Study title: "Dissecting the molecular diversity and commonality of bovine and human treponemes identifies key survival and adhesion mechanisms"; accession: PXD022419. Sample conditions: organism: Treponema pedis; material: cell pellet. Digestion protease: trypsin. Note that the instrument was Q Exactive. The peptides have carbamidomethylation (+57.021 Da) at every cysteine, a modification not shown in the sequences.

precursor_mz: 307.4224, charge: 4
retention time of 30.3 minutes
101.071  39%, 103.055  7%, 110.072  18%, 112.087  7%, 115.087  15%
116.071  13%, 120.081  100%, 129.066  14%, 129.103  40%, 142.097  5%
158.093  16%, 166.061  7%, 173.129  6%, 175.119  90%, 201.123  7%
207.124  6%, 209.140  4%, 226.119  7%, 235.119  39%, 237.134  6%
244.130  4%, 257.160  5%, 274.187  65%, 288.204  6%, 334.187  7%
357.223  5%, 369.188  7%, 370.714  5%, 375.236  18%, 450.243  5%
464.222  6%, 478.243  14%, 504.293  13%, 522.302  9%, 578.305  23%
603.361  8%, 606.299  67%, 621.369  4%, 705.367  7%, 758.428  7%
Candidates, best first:
  GADKPHVFTVR	99%
Calculated mass: 1225.6568 Da | Mass error: +3.0 ppm | Intensity explained: 85% | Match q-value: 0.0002
Peak assignments: 101.071 is a(2); 110.072 is immonium H; 112.087 is immonium R-NH3; 120.081 is immonium F; 129.066 is b(2); 158.093 is y(1)-NH3; 173.129 is internal TV-CO; 175.119 is y(1); 201.123 is internal TV; 207.124 is internal PH-CO; 209.140 is internal HV-CO; 226.119 is b(5)-H2O²⁺; 235.119 is internal PH; 237.134 is internal HV; 244.130 is internal DK; 257.160 is y(2)-NH3; 274.187 is y(2); 334.187 is internal PHV; 357.223 is y(3)-H2O; 370.714 is y(6)-H2O²⁺; 375.236 is y(3); 478.243 is internal DKPH; 504.293 is y(4)-H2O; 522.302 is y(4); 578.305 is a(6); 603.361 is y(5)-H2O; 606.299 is b(6); 621.369 is y(5); 705.367 is b(7); 758.428 is y(6)